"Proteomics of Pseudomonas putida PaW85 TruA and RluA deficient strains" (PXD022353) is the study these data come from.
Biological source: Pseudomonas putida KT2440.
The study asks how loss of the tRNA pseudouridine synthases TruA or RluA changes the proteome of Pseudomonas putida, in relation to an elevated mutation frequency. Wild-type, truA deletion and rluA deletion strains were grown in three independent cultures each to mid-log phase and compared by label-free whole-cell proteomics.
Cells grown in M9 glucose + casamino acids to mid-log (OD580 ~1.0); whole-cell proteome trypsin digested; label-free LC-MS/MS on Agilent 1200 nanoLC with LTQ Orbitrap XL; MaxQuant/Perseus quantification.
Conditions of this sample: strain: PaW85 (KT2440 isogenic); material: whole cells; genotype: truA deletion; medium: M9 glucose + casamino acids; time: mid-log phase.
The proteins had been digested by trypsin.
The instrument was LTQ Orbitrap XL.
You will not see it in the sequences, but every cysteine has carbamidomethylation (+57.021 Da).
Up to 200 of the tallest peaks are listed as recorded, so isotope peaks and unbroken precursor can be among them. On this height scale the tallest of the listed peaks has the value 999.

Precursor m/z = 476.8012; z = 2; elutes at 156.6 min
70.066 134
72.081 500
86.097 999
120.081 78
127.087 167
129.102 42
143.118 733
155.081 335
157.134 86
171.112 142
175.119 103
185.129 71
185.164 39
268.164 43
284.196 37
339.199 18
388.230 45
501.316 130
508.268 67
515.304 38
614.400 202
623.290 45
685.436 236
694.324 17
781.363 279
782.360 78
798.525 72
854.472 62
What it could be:
  GPLALLVNR | 0.99
Molecular formula: C43H77N13O11 | Error: +1.4 ppm | Protein: Tail-specific protease prc (prc, Q88M55) | Residues: 473-481 | Taxon: Pseudomonas putida | Neutral mass: 951.588 Da | Order not shown by the fragments: G1-P2, V7-N8
Peak labels: 175.119 y1, 388.230 y3, 501.316 y4, 614.400 y5, 685.436 y6, 798.525 y7, 155.081 b2, 268.164 b3, 339.199 b4, 127.087 a2, 157.134 internal LA-28, 185.129 internal LA, 70.066 immonium P, 72.081 immonium V, 86.097 immonium L/I